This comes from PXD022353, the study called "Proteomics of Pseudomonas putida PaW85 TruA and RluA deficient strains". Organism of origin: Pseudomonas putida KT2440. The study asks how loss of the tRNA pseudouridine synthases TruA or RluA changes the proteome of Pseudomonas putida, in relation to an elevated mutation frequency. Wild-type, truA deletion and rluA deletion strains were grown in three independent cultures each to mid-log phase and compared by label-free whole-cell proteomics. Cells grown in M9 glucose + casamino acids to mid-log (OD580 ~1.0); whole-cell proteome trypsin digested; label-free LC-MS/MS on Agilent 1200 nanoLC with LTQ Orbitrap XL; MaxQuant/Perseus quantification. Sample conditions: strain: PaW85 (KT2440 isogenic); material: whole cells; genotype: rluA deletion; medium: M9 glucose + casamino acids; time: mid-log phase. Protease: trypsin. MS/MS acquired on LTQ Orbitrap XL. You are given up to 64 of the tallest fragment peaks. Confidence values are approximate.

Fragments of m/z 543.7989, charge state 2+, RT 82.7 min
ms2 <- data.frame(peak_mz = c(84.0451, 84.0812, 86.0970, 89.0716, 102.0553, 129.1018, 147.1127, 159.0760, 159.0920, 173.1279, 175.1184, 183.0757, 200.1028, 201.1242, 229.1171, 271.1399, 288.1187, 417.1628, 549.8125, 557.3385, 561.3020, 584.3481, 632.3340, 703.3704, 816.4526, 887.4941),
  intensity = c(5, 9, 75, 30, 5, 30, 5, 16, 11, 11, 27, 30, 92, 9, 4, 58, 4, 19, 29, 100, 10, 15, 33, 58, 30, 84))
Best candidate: AQALAASLADR (medium, 80%); or AQALAASLGER (very low, 10%)
The fragments do not clearly separate these candidates.
Measured neutral mass: 1085.583 Da
Interpreted peaks for the leading candidate:
y1 +R 175.1184
y5 561.3020
y6 +A 632.3340
y7 +A 703.3704
y8 +L 816.4526
y9 +A 887.4941
b2 +AQ 200.1028
b3 +A 271.1399
b2-NH3 183.0757
internal AS 159.0760
internal SL-CO 173.1279
internal SL 201.1242
Imm-Q-NH3 84.0451
Imm-L/I 86.0970